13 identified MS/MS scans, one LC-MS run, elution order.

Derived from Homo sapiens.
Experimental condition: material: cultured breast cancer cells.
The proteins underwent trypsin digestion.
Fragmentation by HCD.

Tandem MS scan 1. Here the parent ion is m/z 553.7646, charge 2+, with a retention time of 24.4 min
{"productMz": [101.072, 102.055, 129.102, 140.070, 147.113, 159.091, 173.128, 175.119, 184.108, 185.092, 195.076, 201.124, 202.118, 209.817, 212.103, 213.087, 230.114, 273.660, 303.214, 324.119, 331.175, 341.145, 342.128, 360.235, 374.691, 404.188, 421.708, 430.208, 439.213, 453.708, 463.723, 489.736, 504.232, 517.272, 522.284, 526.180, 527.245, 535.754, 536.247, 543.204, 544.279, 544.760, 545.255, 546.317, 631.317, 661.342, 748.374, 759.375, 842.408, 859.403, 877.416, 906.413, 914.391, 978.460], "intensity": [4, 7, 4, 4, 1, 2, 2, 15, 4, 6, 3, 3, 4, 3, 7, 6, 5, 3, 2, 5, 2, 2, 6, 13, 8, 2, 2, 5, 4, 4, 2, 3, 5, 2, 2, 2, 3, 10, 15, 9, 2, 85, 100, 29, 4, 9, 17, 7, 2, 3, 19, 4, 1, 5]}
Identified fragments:
545.26: precursor-NH3++
544.76: precursor-H2O++
546.32: y4
877.42: y7
748.37: y6
175.12: y1
360.24: y3
661.34: y5
543.20: b5-H2O
374.69: y6++
102.06: imm. E
212.10: b2-H2O
213.09: b2-NH3
342.13: b3-NH3
978.46: y8
230.11: b2
430.21: y7-H2O++
101.07: a1
439.21: y7++
202.12: a2
489.74: y8++
273.66: y4++
859.40: y7-H2O
159.09: imm. W
303.21: y2
341.15: b3-H2O
331.18: y5++
Best candidate: QTESDWGKR
Conf.: near certain
Share of listed intensity explained: 78% | Cleavages seen: 8 of 8

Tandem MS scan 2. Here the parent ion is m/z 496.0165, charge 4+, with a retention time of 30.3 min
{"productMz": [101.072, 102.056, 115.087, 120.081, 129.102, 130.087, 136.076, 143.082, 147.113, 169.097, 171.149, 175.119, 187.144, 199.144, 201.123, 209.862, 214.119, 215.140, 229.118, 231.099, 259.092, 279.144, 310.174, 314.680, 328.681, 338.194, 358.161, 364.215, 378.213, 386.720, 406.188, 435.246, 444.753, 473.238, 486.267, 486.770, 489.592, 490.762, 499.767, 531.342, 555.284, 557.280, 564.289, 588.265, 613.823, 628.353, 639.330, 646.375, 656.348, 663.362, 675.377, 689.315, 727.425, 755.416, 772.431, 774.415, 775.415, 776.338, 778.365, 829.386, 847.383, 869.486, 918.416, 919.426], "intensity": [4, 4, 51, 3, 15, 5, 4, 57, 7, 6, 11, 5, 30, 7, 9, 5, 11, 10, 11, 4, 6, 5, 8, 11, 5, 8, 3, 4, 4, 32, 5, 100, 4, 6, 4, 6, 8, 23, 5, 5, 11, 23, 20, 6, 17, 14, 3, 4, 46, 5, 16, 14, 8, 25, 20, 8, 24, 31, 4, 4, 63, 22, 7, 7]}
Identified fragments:
435.25: y8++
656.35: b6
386.72: y7++
755.42: b7
490.76: y9-H2O++
557.28: b5
869.49: y8
564.29: y10++
772.43: y7
613.82: y11++
675.38: y6
628.35: a6
555.28: y10-H2O++
171.15: internal-VV-CO
229.12: internal-VE
201.12: internal-VE-CO
727.43: a7
338.19: y6++
199.14: internal-VV
259.09: internal-EE
175.12: y1
499.77: y9++
279.14: b5++
328.68: b6++
663.36: y12++
378.21: b7++
102.06: imm. E
101.07: a1
231.10: internal-EE-CO
358.16: internal-VEE
Best candidate: QRQSGVVVEEPPPSKTSR
Conf.: near certain
Share of listed intensity explained: 52% | Cleavages seen: 9 of 17

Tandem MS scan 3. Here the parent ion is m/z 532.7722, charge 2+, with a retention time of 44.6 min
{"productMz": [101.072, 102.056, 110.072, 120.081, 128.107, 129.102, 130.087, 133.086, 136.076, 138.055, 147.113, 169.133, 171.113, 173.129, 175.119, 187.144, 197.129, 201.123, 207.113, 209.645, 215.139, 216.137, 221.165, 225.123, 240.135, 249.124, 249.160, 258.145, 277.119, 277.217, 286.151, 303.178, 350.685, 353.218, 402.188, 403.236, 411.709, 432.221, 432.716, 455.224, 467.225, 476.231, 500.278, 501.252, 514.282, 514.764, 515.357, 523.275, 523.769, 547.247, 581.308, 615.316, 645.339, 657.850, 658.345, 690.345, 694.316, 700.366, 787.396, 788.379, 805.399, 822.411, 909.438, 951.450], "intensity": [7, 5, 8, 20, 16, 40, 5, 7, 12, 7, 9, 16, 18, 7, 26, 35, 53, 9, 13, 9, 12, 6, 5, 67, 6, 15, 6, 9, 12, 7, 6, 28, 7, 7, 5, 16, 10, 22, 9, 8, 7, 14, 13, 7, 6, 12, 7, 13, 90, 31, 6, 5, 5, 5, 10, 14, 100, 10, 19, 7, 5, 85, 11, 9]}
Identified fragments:
694.32: y5
523.77: precursor-H2O++
822.41: y6
225.12: b2-H2O
547.25: y4
303.18: y2
175.12: y1
432.22: y3
120.08: imm. F
128.11: a1
215.14: a2
909.44: y7
411.71: y6++
455.22: y7++
353.22: b3-H2O
101.07: imm. Q
286.15: y2-NH3
102.06: imm. E
615.32: b5-H2O
Best candidate: (+42.01)-LSKFDEQR
Conf.: near certain
Share of listed intensity explained: 52% | Cleavages seen: 7 of 7

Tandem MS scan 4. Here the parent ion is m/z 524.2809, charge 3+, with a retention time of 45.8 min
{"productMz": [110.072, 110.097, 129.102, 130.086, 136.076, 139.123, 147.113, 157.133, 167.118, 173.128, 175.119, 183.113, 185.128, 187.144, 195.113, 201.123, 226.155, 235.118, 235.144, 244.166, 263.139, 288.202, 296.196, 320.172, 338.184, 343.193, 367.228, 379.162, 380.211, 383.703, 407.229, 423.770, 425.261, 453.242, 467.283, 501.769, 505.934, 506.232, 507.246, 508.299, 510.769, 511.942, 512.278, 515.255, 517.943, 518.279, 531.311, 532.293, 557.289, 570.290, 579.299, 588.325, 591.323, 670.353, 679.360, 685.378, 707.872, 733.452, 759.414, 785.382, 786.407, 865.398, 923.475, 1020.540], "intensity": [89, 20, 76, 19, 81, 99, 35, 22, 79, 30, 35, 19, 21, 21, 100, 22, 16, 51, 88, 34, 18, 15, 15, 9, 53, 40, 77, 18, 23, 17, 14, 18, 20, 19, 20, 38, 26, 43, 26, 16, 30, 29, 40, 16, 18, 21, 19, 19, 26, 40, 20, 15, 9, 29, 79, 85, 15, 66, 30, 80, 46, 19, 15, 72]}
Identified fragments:
110.07: imm. H
685.38: y5
136.08: imm. Y
679.36: y11++
129.10: a1
1020.54: y8
338.18: internal-SLH
570.29: y9-H2O++
343.19: y5++
501.77: y8-H2O++
175.12: y1
510.77: y8++
670.35: y11-H2O++
518.28: precursor-H2O+++
579.30: y9++
425.26: y3
453.24: y7-H2O++
588.33: y4
923.48: y7
707.87: y12++
288.20: y2
320.17: internal-SLH-H2O
Best candidate: (+43.01)-LGSLHPHTPYHIR
Conf.: near certain
Share of listed intensity explained: 39% | Cleavages seen: 10 of 12

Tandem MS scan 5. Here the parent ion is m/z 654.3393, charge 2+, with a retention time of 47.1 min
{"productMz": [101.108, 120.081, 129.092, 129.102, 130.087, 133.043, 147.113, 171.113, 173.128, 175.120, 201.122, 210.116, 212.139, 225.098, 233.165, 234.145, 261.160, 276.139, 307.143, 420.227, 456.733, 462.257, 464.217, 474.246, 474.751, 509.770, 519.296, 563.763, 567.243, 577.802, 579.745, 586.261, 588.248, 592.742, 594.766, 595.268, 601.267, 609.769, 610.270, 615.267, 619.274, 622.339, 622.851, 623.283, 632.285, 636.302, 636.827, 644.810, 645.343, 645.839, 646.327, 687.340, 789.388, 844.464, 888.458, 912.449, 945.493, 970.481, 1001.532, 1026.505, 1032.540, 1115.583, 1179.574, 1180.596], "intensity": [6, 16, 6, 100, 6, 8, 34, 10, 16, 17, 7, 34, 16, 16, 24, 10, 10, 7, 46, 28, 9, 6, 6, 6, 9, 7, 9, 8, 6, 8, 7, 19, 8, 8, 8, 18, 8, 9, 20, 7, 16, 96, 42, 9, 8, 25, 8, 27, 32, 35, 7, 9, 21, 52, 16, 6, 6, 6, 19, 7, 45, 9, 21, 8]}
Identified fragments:
129.10: y1-H2O
622.34: precursor-CH4SO++
844.46: y7
307.14: y2
1032.54: y9
147.11: y1
420.23: y3
789.39: b7
1179.57: y10
1001.53: b9
212.14: b2-CH4SO
1115.58: y10-CH4SO
519.30: y4
133.04: imm. C(cam)
276.14: b2
101.11: a1
130.09: y1-NH3
464.22: b4
Best candidate: KM(+15.99)STPVEVLC(+57.02)K
Conf.: near certain
Share of listed intensity explained: 47% | Cleavages seen: 7 of 10

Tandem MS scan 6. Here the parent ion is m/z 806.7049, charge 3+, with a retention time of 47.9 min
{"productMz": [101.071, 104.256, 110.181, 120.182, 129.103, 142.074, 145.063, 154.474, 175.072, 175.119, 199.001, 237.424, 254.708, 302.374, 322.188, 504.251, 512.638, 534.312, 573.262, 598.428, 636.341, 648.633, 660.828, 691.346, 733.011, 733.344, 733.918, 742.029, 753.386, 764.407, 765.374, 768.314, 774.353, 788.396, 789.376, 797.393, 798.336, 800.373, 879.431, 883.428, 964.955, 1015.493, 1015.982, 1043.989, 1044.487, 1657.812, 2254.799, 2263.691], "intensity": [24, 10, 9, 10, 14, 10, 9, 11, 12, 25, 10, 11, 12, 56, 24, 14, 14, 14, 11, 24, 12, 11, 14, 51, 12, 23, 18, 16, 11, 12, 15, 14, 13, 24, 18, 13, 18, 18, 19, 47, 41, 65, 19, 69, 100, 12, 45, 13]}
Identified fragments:
1044.49: y18++ iso1
1043.99: y18++
1015.49: y17++
883.43: y15++
964.96: y16++
175.12: y1
101.07: imm. Q
879.43: y7
800.37: precursor-H2O+++
504.25: y8++
660.83: y11++
764.41: y6
175.07: a2
636.34: y5
Best candidate: DSQGTYSSRDAELQDQEFGKR as its M+1 isotope
Conf.: very likely
Share of listed intensity explained: 44% | Cleavages seen: 10 of 20

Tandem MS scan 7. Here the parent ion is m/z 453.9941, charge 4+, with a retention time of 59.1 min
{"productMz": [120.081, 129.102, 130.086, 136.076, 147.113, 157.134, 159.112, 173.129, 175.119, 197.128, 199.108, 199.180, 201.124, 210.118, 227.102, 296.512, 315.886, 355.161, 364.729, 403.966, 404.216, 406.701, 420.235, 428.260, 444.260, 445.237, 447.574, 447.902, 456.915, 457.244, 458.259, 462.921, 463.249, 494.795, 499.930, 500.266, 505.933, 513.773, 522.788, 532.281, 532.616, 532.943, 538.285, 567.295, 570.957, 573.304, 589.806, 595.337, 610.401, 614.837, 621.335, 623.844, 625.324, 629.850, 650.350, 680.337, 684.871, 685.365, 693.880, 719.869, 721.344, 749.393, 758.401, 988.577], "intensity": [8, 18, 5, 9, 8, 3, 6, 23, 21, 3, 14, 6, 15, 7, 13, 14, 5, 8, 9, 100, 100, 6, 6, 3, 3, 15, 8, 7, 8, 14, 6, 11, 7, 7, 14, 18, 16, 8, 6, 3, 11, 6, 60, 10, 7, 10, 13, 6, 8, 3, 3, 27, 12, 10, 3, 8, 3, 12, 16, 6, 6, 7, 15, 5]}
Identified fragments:
404.22: y13++++ iso1
403.97: y13++++
538.29: y13+++
173.13: a2
175.12: y1
500.27: y8-NH3++
505.93: y12+++
693.88: y11++
758.40: y12++
201.12: b2
296.51: y7+++
685.37: y11-NH3++
462.92: y11+++
573.30: y9++
629.85: y10++
567.30: y14+++
355.16: internal-PEQ
749.39: y12-H2O++
420.24: y10+++
684.87: y11-H2O++
650.35: b6-H2O
621.34: y10-NH3++
444.26: y7++
Best candidate: LSPEQLEEVREATRR
Conf.: near certain
Share of listed intensity explained: 58% | Cleavages seen: 8 of 14

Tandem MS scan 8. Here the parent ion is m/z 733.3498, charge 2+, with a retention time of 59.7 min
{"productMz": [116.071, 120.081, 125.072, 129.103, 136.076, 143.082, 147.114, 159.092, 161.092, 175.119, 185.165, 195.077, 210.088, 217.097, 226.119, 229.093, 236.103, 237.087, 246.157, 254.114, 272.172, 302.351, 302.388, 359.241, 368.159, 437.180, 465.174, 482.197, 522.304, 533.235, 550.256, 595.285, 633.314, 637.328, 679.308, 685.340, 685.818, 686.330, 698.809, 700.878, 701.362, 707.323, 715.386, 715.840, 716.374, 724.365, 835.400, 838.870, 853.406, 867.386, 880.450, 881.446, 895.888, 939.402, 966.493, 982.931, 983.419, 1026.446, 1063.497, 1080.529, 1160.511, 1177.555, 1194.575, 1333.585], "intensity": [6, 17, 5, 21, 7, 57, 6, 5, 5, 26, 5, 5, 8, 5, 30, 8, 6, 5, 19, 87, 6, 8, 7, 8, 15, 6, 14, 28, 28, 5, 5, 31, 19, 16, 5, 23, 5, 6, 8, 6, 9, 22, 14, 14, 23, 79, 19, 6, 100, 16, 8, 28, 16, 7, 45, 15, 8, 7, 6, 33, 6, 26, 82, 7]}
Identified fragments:
853.41: y7
254.11: b2-H2O
1194.58: y10
724.37: y6
966.49: y8
1080.53: y9
595.29: b5-H2O
482.20: b4-H2O
522.30: y4
175.12: y1
1177.56: y10-NH3
835.40: y7-H2O
246.16: y2
637.33: y5
368.16: b3-H2O
359.24: y3
229.09: internal-NN
136.08: imm. Y
1063.50: y9-NH3
116.07: a1
Best candidate: (+42.01)-TQNNLESDYLAR
Conf.: near certain
Share of listed intensity explained: 57% | Cleavages seen: 10 of 11

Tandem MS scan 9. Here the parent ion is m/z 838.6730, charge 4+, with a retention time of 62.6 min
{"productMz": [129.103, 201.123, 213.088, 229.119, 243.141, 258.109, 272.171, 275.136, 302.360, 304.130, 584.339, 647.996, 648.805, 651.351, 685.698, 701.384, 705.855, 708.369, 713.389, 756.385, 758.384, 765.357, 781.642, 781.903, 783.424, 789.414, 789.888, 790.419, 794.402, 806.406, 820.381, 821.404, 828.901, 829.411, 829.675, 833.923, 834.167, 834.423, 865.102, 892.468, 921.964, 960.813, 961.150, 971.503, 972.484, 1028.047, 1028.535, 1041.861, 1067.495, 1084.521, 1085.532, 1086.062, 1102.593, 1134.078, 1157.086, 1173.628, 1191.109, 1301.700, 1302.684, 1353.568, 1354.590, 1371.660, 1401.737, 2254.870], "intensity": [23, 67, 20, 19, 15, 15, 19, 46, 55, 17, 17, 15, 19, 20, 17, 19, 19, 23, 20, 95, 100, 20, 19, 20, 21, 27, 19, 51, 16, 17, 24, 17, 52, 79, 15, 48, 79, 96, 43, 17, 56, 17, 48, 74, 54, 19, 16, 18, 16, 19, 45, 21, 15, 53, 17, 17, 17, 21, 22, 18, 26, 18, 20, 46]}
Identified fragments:
758.38: y6
834.42: precursor-NH3++++ iso1
756.39: y20+++
834.17: precursor-NH3++++
971.50: y17++
201.12: a2
921.96: y16++
972.48: y8
1134.08: y20++
833.92: precursor-H2O++++
961.15: y25+++ iso1
1085.53: b9 iso1
865.10: b23+++
129.10: y1-H2O
213.09: internal-PD
713.39: b6
1028.05: y18++
229.12: b2
1084.52: b9
648.81: b11++
789.89: b14-NH3++
960.81: y25+++
685.70: y18+++
584.34: b5
1191.11: y21++
1067.50: b9-NH3
794.40: y21+++
648.00: y17+++
258.11: internal-EQ
Best candidate: DINKLEEQNPDIVSEKKPATEVDPTHFEK as its M+1 isotope
Conf.: very likely
Share of listed intensity explained: 56% | Cleavages seen: 11 of 28

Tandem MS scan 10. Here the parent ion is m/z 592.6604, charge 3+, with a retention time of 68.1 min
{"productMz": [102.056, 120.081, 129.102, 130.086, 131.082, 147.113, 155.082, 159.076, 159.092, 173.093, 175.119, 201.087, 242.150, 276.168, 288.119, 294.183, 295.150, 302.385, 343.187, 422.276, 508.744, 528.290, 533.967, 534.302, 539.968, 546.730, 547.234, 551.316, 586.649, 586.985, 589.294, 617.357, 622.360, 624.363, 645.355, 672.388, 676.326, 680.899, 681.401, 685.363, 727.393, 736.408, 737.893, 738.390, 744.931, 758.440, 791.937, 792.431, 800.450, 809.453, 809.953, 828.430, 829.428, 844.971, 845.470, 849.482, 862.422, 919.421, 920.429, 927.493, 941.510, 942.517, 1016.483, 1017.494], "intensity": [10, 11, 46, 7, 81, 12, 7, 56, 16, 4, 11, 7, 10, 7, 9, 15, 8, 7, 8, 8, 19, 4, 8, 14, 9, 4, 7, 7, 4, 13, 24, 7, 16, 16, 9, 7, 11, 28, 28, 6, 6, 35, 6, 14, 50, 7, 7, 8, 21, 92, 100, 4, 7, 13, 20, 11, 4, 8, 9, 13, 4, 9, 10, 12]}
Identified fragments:
809.95: y13++ iso1
809.45: y13++
131.08: a2
159.08: b2
744.93: y12++
129.10: y1-H2O
736.41: y6
681.40: y11++ iso1
680.90: y11++
800.45: y13-H2O++
845.47: y14++ iso1
622.36: y5
624.36: y10++
294.18: y2
534.30: y4-NH3
844.97: y14++
927.49: b8
586.99: precursor-NH3+++
147.11: y1
120.08: imm. F
849.48: y7
242.15: internal-QL
102.06: imm. E
288.12: b3
539.97: y13+++
422.28: y3
343.19: b6++
551.32: y4
672.39: y11-NH3++
130.09: y1-NH3
276.17: y4++
201.09: internal-AE
685.36: b6
173.09: internal-AE-CO
586.65: precursor-H2O+++
Best candidate: SAEQLRIELNAEKFK
Conf.: near certain
Share of listed intensity explained: 76% | Cleavages seen: 13 of 14

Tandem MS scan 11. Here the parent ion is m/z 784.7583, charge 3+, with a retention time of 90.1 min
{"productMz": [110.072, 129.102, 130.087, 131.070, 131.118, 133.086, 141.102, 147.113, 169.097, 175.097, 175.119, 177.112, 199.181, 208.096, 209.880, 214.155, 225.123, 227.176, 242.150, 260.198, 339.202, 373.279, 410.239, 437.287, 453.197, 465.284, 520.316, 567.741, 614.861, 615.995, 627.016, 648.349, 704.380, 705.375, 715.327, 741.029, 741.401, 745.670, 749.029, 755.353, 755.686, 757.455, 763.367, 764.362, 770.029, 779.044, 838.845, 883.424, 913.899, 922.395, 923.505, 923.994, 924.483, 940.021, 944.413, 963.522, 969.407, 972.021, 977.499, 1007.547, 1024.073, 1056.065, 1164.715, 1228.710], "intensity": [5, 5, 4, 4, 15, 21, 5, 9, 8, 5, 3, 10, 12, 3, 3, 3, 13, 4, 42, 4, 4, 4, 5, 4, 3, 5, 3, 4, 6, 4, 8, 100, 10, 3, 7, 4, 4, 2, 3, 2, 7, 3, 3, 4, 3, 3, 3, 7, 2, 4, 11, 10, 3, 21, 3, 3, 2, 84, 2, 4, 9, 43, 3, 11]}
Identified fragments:
972.02: y17++
1056.07: y19++
242.15: b2
940.02: y17-CH4SO++
225.12: b2-NH3
1228.71: y11
923.51: y16++
704.38: y19+++
1024.07: y19-CH4SO++
715.33: internal-PPEEYV
614.86: y11++
410.24: b4
1007.55: y18++
339.20: b3
1164.72: y11-CH4SO
214.16: a2
963.52: y17-NH3++
175.12: y1
757.46: y7
453.20: internal-PPEE
Best candidate: IQPAPPEEYVPM(+15.99)VKEVGLALR
Conf.: very likely
Share of listed intensity explained: 47% | Cleavages seen: 7 of 20

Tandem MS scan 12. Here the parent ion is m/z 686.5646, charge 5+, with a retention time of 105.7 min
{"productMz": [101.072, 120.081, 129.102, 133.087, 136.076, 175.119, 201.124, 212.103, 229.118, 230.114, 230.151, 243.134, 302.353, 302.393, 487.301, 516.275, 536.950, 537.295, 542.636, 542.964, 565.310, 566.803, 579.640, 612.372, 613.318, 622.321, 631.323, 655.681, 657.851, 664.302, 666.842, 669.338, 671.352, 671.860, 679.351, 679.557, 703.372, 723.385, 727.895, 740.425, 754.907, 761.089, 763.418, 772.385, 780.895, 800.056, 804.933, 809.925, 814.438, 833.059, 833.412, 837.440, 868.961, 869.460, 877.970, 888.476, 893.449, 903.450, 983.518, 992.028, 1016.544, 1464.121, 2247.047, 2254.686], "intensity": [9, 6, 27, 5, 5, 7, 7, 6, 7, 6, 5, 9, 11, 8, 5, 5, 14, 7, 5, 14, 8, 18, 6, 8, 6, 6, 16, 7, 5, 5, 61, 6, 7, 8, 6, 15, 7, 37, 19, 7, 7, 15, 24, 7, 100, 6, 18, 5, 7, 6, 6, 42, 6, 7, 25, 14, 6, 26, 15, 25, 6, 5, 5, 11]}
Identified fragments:
780.90: y14++
666.84: y12++
837.44: y15++
723.39: y13++
903.45: y8
992.03: b17++
877.97: b15++
763.42: b13++
727.90: b12++
566.80: y10++
804.93: b14-H2O++
631.32: y11++
983.52: b8
542.96: b14+++
101.07: imm. Q
243.13: internal-EL
612.37: b5
671.35: b11++
869.46: b15-NH3++
772.39: y14-NH3++
754.91: b13-NH3++
740.43: b6
703.37: y6
175.12: y1
229.12: internal-LD
201.12: internal-LD-CO
230.11: internal-TQ
622.32: y11-H2O++
868.96: b15-H2O++
212.10: internal-TQ-H2O
230.15: internal-TK
487.30: y4
516.28: y9++
Best candidate: KIQELQNEKETLATQLDLAETKAESEQLAR as its M+1 isotope
Conf.: very likely
Share of listed intensity explained: 69% | Cleavages seen: 18 of 29

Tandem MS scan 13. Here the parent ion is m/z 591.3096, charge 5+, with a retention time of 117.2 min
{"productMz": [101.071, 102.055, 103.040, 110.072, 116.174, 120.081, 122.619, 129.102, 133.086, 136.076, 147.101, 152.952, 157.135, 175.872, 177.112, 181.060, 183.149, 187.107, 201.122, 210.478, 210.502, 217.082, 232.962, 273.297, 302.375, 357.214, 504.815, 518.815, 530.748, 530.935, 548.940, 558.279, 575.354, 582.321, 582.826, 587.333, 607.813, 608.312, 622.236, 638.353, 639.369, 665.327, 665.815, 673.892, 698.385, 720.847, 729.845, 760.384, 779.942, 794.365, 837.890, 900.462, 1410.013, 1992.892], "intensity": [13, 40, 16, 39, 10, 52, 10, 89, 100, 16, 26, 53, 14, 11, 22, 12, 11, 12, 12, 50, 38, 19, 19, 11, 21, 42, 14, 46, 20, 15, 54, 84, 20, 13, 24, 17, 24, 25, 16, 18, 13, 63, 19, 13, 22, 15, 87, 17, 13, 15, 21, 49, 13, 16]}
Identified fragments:
729.85: y12++
558.28: y9++
665.33: y11++
120.08: imm. F
900.46: y7
518.82: b9++
357.21: b3
102.06: imm. E
608.31: y10++ iso1
607.81: y10++
698.39: b6
837.89: y14++
575.35: b10++
638.35: y5
794.37: y13++
720.85: y12-H2O++
673.89: b12-H2O++
101.07: imm. Q
Best candidate: KVEPPFKPLLQSEEDVSQFDSKFTR as its M+1 isotope
Conf.: very likely
Share of listed intensity explained: 43% | Cleavages seen: 12 of 24